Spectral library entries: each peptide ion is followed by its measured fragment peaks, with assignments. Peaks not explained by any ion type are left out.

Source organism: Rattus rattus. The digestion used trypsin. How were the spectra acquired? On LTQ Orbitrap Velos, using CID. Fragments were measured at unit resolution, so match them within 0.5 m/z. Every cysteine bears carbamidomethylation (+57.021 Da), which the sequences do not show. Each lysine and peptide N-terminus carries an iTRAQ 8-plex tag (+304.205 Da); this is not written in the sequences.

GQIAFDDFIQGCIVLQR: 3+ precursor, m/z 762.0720
303.27 = 167 [y2]
416.32 = 551 [y3]
417.31 = 77 [y3 13C]
487.37 = 79 [y8²⁺]
490.37 = 78 [b2]
515.32 = 463 [y4]
516.36 = 62 [y4 13C]
526.36 = 96 [b7²⁺]
543.75 = 60 [y9²⁺]
599.85 = 258 [b8²⁺]
603.39 = 175 [b3]
628.49 = 108 [y5]
656.54 = 281 [b9²⁺ or b4-H2O]
674.49 = 235 [b4]
675.49 = 51 [b4 13C]
788.50 = 165 [y6]
789.57 = 47 [y6 13C]
821.53 = 144 [b5]
828.88 = 110 [b12²⁺]
845.55 = 735 [y7]
846.53 = 240 [y7 13C]
885.71 = 237 [b13²⁺]
935.27 = 999 [b14²⁺]
936.60 = 76 [b6]
956.57 = 88 [y8-NH3]
973.60 = 476 [y8]
974.62 = 142 [y8 13C]
991.45 = 134 [b15²⁺]
1033.47 = 48 [b7-H2O]
1051.57 = 275 [b7]
1052.54 = 79 [b7 13C]
1055.77 = 59 [b16²⁺]
1086.61 = 81 [y9]
1198.63 = 394 [b8]
1199.66 = 144 [b8 13C]
1311.69 = 234 [b9]
1312.63 = 107 [b9 13C]
1439.70 = 71 [b10]
Est. probability: 0.99

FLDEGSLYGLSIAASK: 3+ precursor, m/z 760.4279
451.41 = 525 [y1]
537.38 = 43 [a2]
538.37 = 600 [y2]
539.35 = 109 [y2 13C]
565.39 = 61 [b2]
591.41 = 80 [y3-H2O]
606.57 = 41 [b8-H2O²⁺]
609.44 = 741 [y3]
610.44 = 119 [y3 13C]
615.48 = 197 [b8²⁺]
644.05 = 318 [b9²⁺]
662.50 = 129 [b3-H2O or y4-H2O]
680.51 = 999 [y4 or b3]
700.63 = 254 [b10²⁺]
734.90 = 43 [b11-H2O²⁺]
791.72 = 688 [b12-H2O²⁺ or y13-H2O²⁺]
793.63 = 140 [y5]
809.59 = 60 [b4]
827.15 = 102 [b13-H2O²⁺]
836.27 = 832 [b13²⁺]
871.82 = 371 [b14²⁺]
880.65 = 112 [y6]
881.66 = 29 [y6 13C]
915.36 = 212 [b15²⁺]
935.51 = 39 [b6-H2O]
953.65 = 51 [b6]
1048.65 = 86 [b7-H2O]
1066.65 = 282 [b7]
1067.69 = 118 [b7 13C]
1229.64 = 162 [b8]
1230.65 = 88 [b8 13C]
1286.65 = 139 [b9]
1287.63 = 67 [b9 13C]
1399.73 = 133 [b10]
1400.80 = 76 [b10 13C]
1468.74 = 110 [b11-H2O]
1469.75 = 77 [b11-H2O 13C]
1486.85 = 29 [b11]
1670.94 = 31 [b13]
Est. probability: 0.99